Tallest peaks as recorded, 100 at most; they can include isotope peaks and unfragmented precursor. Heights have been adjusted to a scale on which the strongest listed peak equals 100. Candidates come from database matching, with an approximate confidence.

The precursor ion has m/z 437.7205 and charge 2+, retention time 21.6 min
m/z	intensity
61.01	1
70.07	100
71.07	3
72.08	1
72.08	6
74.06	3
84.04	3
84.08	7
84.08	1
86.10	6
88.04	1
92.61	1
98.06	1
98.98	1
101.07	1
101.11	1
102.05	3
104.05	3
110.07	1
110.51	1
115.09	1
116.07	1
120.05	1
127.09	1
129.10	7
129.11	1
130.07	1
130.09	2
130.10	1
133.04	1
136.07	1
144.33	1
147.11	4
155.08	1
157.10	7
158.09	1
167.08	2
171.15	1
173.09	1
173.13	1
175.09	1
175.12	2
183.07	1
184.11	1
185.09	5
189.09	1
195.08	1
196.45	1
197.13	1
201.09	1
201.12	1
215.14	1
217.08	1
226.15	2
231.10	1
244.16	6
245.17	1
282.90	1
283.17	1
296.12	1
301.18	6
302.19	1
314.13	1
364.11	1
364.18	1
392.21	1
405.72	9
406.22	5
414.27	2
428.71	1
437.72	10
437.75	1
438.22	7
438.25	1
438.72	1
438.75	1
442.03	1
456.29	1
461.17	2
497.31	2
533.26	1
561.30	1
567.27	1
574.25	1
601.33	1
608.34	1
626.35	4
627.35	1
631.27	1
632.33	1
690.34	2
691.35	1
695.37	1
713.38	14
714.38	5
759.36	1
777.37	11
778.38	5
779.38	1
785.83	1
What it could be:
* PSEM[Oxidation]LGPK | 90%
Modified residues: oxidation on M4 | Chemical formula: C37H63N9O13S | Calculated monoisotopic mass: 873.4266 Da | Intensity explained: 85% | Measured neutral mass: 873.426 Da | Order not shown by the fragments: none
Labelled peaks:
| m/z | ion |
|---|---|
| 70.07 | P immonium |
| 71.07 | P immonium iso1 |
| 84.04 | E-H2O immonium |
| 84.08 | K-NH3 immonium |
| 86.10 | L/I immonium |
| 101.11 | K immonium |
| 102.05 | E immonium |
| 104.05 | M immonium |
| 127.09 | int. GP-CO |
| 129.10 | y1-H2O |
| 130.09 | y1-NH3 |
| 147.11 | y1 |
| 155.08 | int. GP |
| 157.10 | a2 |
| 167.08 | b2-H2O |
| 185.09 | b2 |
| 189.09 | int. SE-CO |
| 217.08 | int. SE |
| 226.15 | y2-H2O |
| 244.16 | y2 |
| 245.17 | y2 iso1 |
| 283.17 | y3-H2O |
| 296.12 | b3-H2O |
| 301.18 | y3 |
| 302.19 | y3 iso1 |
| 314.13 | b3 |
| 364.11 | int. SEM[Oxidation] |
| 405.72 | p-CH4SO(2+) |
| 406.22 | p-CH4SO(2+) iso1 |
| 414.27 | y4 |
| 428.71 | p-H2O(2+) |
| 437.72 | p(2+) |
| 438.22 | p(2+) iso1 |
| 438.72 | p(2+) iso2 |
| 461.17 | b4 |
| 497.31 | y5-CH4SO |
| 561.30 | y5 |
| 567.27 | b6-CH4SO |
| 574.25 | b5 |
| 626.35 | y6-CH4SO |
| 627.35 | y6-CH4SO iso1 |
| 631.27 | b6 |
| 690.34 | y6 |
| 691.35 | y6 iso1 |
| 713.38 | y7-CH4SO |
| 714.38 | y7-CH4SO iso1 |
| 759.36 | y7-H2O |
| 777.37 | y7 |
| 778.38 | y7 iso1 |
| 779.38 | y7 iso2 |

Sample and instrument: The sample is from Sparus aurata. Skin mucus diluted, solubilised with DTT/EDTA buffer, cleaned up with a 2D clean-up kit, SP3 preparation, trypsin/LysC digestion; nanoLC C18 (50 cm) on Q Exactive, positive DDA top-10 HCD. Experimental condition: material: skin mucus; treatment: hypoxia. Proteins were proteolysed with trypsin. The mass spectrometer was Q Exactive.